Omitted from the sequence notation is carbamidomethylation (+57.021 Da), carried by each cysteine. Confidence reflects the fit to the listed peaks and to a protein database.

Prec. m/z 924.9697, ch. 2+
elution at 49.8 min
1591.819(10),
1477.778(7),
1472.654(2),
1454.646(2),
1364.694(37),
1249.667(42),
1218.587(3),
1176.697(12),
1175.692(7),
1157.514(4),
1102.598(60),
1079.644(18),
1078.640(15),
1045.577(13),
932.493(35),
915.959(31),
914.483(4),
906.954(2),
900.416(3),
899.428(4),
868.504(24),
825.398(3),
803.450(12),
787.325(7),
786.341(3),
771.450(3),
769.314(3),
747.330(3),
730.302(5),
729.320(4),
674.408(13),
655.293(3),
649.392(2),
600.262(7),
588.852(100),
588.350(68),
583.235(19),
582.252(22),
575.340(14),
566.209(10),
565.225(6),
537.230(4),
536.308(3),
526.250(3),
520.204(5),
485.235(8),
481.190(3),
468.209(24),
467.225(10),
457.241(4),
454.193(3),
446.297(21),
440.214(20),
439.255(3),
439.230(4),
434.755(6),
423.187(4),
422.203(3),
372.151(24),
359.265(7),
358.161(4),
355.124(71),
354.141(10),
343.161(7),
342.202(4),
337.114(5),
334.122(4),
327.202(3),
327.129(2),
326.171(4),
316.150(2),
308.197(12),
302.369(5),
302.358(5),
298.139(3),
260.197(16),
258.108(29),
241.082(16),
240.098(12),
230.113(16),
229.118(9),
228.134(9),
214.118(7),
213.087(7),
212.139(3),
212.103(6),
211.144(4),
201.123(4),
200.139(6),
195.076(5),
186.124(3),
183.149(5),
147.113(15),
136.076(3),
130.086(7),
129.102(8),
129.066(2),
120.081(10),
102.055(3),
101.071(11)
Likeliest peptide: QENLDFGIEEVESVIK
Chance of being right: 0.99
Calculated mass: 1847.9153 Da | Share of listed intensity explained: 63% | Bonds covered: 14 of 15 | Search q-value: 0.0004 | Precursor neutral mass: 1847.925 Da
What each peak is: a1 = 101.071, immonium E = 102.055, immonium F = 120.081, y1-H2O = 129.102, y1-NH3 = 130.086, y1 = 147.113, int(NL-CO) = 200.139, int(LD-CO) = 201.123, int(NL) = 228.134, int(LD) = 229.118, a2 = 230.113, b2-H2O = 240.098, b2-NH3 = 241.082, b2 = 258.108, y2 = 260.197, int(VES-H2O) = 298.139, int(VES) = 316.150, int(NLD) = 343.161, b3-H2O = 354.141, b3-NH3 = 355.124, int(EEV) = 358.161, y3 = 359.265, b3 = 372.151, y4 = 446.297, a4 = 457.241, b4-H2O = 467.225, b4-NH3 = 468.209, b4 = 485.235, y5 = 575.340, b5-H2O = 582.252, b5-NH3 = 583.235, b5 = 600.262, y6 = 674.408, b6-H2O = 729.320, b6-NH3 = 730.302, b6 = 747.330, b7-H2O = 786.341, b7-NH3 = 787.325, y7 = 803.450, b8-H2O = 899.428, b8-NH3 = 900.416, y8-H2O = 914.483, precursor-H2O++ = 915.959, y8 = 932.493, y9 = 1045.577, y10 = 1102.598, b10-H2O = 1157.514, y11 = 1249.667, y12 = 1364.694, b13-H2O = 1472.654, y13 = 1477.778, y14 = 1591.819

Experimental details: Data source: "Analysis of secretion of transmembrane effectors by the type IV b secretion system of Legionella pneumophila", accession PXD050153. Sample species: Legionella pneumophila. The enzyme used for digestion was trypsin. Instrument and fragmentation method: Q Exactive, HCD.